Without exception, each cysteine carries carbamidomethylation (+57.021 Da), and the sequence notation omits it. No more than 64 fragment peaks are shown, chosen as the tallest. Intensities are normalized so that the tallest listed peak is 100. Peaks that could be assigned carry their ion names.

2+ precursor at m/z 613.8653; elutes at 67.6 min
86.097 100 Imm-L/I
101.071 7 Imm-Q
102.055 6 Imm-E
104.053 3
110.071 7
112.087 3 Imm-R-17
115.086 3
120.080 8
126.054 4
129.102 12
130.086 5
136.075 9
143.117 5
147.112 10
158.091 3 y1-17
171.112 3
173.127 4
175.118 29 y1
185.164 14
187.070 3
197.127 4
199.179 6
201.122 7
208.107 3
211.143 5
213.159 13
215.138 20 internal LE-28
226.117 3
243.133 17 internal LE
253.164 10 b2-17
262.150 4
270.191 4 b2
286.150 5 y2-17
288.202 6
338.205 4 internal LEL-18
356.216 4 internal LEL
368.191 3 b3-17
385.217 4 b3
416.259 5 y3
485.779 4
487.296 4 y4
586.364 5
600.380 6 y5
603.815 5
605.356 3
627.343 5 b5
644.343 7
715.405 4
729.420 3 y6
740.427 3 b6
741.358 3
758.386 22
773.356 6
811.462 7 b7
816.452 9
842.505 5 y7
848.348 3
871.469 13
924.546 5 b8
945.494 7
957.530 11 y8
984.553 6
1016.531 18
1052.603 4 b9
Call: IRDLELALQR
Certainty: 99%
Error: +1.4 ppm | Cleavages seen: 8 of 9 | Taxon: Sparus aurata | Residues whose order the peaks leave open: I1-R2
Probable second peptide in the scan: VLAETEGILQR (2+), giving 213.159 [b2]; 586.364 [y5]; 715.405 [y6]; 816.452 [y7]; 945.494 [y8]; 1016.531 [y9]

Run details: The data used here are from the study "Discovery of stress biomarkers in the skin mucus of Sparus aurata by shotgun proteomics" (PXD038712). The sample derives from Sparus aurata. Experimental condition: material: skin mucus; treatment: hypoxia. Digest: trypsin. Acquisition was done on Q Exactive.